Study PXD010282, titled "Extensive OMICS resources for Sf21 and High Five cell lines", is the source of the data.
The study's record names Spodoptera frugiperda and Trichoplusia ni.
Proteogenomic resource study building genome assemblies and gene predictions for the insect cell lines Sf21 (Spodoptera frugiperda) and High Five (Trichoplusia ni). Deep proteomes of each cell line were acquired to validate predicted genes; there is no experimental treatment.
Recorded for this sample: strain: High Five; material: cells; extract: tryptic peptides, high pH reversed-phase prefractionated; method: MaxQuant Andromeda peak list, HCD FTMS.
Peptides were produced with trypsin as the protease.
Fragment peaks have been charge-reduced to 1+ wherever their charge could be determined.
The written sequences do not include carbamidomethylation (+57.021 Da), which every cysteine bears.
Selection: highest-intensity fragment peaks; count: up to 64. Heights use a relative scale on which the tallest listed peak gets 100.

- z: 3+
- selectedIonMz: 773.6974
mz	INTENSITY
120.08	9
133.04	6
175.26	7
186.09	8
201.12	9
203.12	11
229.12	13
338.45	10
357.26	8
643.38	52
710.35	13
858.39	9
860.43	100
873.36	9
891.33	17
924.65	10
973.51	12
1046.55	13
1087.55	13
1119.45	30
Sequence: MVEGQCDAIDINLGCPQSIAK
Match probability: 90%
Molecular formula: C95H159N27O34S3; Explained intensity: 76%; Backbone bonds with an ion: 6 of 20; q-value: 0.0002; Neutral mass: 2318.070 Da; Order not fixed by the main ion series: M1-A8, I9-D10, G14-C15, P16-K21
Peaks accounted for:
ion	m/z
y8	860.43
y6	643.38
b10	1119.45
b8	891.33
int VE	229.12
y10	1087.55
y9	973.51
a2	203.12
y2-NH3	201.12
int GQ	186.09
imm. C(cam)	133.04